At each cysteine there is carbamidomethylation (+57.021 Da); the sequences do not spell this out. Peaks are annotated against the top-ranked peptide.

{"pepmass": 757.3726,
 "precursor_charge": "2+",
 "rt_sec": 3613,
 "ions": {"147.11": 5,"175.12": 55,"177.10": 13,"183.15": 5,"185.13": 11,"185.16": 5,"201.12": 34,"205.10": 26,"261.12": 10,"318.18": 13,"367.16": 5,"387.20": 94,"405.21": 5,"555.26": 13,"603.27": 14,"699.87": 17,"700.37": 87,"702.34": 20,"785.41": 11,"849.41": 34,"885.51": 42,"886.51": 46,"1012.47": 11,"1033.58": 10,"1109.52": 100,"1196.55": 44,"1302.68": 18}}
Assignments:
ion	m/z
y1 +R	175.12
y3 +PD	387.20
y5 +TD	603.27
y6 +V	702.34
y7 +F	849.41
y8 +Y	1012.47
y9 +P	1109.52
y9++	555.26
y10 +S	1196.55
b2 +GF	205.10
b3 +I	318.18
b4 +S	405.21
a2	177.10
int IS	201.12
int PY	261.12
Peptide call: GFISPYFVTDPDR
Estimated confidence: 99%
Runners-up: n/a
Modified residues: none | Chemical formula: C71H100N16O21 | Theoretical neutral mass: 1512.7249 Da | Explained intensity: 65% | Neutral mass: 1512.731 Da | Residues whose order the peaks leave open: G1-F2, T9-D10, P11-D12

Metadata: Recorded for this sample: organism: Homo sapiens; material: dental calculus (ancient). Proteins were proteolysed with trypsin. What were the spectra measured on? Q Exactive HF.